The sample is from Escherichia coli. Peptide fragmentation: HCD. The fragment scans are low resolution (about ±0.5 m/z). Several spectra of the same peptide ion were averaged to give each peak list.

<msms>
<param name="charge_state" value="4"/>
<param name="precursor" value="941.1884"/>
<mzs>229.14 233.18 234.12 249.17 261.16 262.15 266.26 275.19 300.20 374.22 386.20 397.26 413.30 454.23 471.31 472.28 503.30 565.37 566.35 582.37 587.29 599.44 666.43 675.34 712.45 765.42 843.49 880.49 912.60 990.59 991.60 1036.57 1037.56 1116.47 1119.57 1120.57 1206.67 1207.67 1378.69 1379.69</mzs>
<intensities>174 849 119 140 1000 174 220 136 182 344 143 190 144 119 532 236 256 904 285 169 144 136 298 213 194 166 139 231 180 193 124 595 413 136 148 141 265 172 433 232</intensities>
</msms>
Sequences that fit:
  YSMPVPMMN[Deamidated]IIN[Deamidated]GGEHADNNVDIQEFMIQPVGAK: 0.45
  YSMPVPMMNIIN[Deamidated]GGEHADN[Deamidated]NVDIQEFMIQPVGAK: 0.10
  YSMPVPMMN[Deamidated]IINGGEHADN[Deamidated]NVDIQEFMIQPVGAK: 0.10
  YSMPVPMMNIIN[Deamidated]GGEHADNN[Deamidated]VDIQEFMIQPVGAK: 0.10
  none of these: 0.25
Fragment annotation, taking the likeliest candidate: b2-H2O 233.18; y3 275.19; y6²⁺ 300.20; y4 374.22; y5-NH3 454.23; y5 471.31; y6-NH3 582.37; y6 599.44; b6 675.34; y7 712.45; y8 843.49; y9 990.59; y9 M+1 991.60; y10 1119.57